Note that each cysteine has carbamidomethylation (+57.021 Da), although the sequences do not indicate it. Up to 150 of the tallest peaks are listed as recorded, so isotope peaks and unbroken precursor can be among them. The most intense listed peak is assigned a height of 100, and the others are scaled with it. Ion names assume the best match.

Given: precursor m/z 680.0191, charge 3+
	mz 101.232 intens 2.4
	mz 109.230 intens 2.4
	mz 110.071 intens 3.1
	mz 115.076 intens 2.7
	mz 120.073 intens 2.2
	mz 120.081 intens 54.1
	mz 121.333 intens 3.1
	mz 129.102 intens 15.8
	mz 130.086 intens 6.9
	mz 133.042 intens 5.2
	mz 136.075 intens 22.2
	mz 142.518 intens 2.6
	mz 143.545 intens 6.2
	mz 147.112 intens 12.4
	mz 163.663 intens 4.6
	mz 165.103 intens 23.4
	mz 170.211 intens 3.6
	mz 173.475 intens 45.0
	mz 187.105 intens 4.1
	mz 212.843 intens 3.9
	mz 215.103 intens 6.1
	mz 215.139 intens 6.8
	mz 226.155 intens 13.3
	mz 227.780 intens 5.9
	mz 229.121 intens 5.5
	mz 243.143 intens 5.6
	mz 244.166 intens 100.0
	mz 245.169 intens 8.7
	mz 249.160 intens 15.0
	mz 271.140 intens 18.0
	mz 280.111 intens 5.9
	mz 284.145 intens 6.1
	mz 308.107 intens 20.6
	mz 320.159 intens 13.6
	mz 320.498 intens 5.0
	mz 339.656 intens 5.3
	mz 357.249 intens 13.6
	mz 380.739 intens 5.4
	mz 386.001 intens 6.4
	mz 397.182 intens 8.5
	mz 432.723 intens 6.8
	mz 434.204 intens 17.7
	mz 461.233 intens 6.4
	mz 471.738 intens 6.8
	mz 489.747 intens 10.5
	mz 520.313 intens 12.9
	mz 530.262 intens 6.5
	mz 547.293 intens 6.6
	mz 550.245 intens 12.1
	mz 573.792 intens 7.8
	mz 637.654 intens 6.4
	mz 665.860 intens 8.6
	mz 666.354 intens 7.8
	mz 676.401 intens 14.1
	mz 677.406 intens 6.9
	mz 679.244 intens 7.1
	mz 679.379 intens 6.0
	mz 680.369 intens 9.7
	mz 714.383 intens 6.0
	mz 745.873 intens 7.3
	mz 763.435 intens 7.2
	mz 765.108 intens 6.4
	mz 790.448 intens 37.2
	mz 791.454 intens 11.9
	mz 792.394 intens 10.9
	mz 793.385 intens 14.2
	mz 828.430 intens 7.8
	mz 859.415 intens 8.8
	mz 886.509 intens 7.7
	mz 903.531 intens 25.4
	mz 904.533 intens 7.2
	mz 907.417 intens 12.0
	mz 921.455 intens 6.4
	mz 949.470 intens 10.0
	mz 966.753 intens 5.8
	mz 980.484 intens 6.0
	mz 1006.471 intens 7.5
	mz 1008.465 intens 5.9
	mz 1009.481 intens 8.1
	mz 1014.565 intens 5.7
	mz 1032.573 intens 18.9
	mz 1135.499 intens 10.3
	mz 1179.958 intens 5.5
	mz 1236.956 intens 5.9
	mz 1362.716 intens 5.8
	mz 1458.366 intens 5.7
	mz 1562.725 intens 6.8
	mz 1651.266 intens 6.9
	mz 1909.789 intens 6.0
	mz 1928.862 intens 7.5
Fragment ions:
y1: 147.112
y2: 244.166
y3: 357.249
y4: 520.313
y6: 676.401
y7: 790.448
y8: 903.531
y9: 1032.573
b2: 308.107
b3: 550.245
b5: 907.417
b6: 1006.471
y1-H2O: 129.102
y1-NH3: 130.086
y2-H2O: 226.155
y8-NH3: 886.509
y9-H2O: 1014.565
a2: 280.111
internal DV: 215.103
internal NGV: 271.140
internal GVY: 320.159
internal NGVY: 434.204
imm. F: 120.081
imm. C(cam): 133.042
imm. Y: 136.075
y2 isotope: 245.169
y6 isotope: 677.406
y7 isotope: 791.454
y8 isotope: 904.533
Peptide: FCK[GG]K[GG]DVELNGVYIPK
Match probability: 0.90
Other contenders: n/a
Modified residues: a diglycine remnant of ubiquitin on K3 and a diglycine remnant of ubiquitin on K4; Elemental formula: C91H144N24O27S; Explained intensity: 53%; Stretches of unproven order: F1-C2, K4-D5, G10-V11

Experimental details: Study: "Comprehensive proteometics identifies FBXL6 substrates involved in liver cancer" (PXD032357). Origin (species): Mus musculus. Conditions of this sample: material: liver tissue; health: normal tissue. Proteins were proteolysed with trypsin. Mass spectrometer Orbitrap Fusion, fragmentation HCD.